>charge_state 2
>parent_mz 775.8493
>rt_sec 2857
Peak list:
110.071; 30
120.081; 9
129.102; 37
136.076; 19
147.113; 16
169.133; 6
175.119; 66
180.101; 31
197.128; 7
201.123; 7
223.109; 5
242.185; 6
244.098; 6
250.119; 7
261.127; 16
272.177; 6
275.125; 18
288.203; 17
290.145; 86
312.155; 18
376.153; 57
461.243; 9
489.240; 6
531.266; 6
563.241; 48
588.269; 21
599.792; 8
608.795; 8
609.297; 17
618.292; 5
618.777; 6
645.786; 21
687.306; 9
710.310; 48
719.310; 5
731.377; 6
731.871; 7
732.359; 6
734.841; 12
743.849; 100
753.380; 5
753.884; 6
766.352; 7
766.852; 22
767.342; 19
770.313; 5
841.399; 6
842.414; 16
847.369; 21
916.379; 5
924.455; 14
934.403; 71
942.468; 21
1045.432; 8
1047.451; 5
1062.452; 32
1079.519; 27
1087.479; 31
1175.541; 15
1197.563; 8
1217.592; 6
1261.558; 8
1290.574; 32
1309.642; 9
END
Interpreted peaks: [(743.849, "p-CH4SO^2"), (290.145, "y2"), (934.403, "y8"), (175.119, "y1"), (376.153, "b3"), (563.241, "y5"), (710.310, "y6"), (1290.574, "y11"), (1062.452, "y9"), (110.071, "imm(H)"), (766.852, "p-H2O^2"), (847.369, "y7"), (645.786, "y11^2"), (588.269, "y10^2"), (767.342, "p-NH3^2"), (312.155, "b3-CH4SO"), (261.127, "b2"), (1175.541, "y10"), (924.455, "b8-CH4SO"), (120.081, "imm(F)"), (461.243, "a4"), (687.306, "b6-NH3"), (1261.558, "b11"), (1045.432, "y9-NH3"), (197.128, "b2-CH4SO"), (489.240, "b4"), (841.399, "b7"), (719.310, "y12^2"), (916.379, "y8-H2O")]
Candidate sequences:
1. LM(+15.99)DLQSHFGTDDR (confidence 0.99)
PTMs: oxidation on M2
Molecular formula: C64H99N19O24S
Error: +0.6 ppm
Species: Homo sapiens
Residues the ladder does not order: G9-D11

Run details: Material from Homo sapiens was analysed. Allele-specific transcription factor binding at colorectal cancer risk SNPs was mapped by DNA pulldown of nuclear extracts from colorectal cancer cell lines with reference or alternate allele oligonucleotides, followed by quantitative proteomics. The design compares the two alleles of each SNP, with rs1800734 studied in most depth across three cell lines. Sample conditions: strain: LoVo. Protein cleavage by trypsin. Fragmentation mode: HCD.